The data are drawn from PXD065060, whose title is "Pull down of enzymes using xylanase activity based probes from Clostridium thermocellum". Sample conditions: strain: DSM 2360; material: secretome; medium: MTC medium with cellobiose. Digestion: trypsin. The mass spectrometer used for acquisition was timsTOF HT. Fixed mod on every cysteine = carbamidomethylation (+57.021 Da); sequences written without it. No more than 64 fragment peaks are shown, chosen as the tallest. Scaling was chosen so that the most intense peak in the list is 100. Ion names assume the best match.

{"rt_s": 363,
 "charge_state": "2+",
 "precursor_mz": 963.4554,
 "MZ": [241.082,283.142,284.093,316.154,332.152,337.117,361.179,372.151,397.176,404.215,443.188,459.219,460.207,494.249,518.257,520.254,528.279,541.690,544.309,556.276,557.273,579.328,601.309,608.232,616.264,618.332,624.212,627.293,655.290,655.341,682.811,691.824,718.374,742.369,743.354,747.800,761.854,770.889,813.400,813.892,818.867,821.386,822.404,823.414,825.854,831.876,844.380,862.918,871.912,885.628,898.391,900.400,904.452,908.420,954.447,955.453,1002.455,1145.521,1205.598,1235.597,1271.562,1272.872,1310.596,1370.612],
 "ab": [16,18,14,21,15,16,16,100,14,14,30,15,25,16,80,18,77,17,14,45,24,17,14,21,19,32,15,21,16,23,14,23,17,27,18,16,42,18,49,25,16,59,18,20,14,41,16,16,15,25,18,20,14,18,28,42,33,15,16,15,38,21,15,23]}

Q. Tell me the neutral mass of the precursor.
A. 1924.896 Da, calculated as (m/z − 1.00728) × 2.

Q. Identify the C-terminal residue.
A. Lysine, i.e. K.

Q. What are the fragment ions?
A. y4 = 404.215, y5 = 518.257, y7 = 718.374, y8 = 904.452, y11 = 1271.562, y13++ = 742.369, y15++ = 813.400, b4 = 372.151, b5 = 443.188, b6 = 556.276, b7 = 655.341, b12++ = 655.290, b14++ = 761.854, y9-NH3 = 1002.455, a6 = 528.279, prec-H2O++ = 954.447

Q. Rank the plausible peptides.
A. GQDAAIVDHDWTVNEAGK
Confidence in the match: 0.99
Other contenders: none in contention

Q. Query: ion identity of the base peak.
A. Ion: b4. m/z: 372.151. Corresponds to the first 4 residues (GQDA), charge 1+.

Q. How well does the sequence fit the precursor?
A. m/z (calc) = 963.4530; error = +2.5 ppm.

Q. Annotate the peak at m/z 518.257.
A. Assignment for m/z 518.257: y5, i.e. the last 5 residues (NEAGK), charge 1+.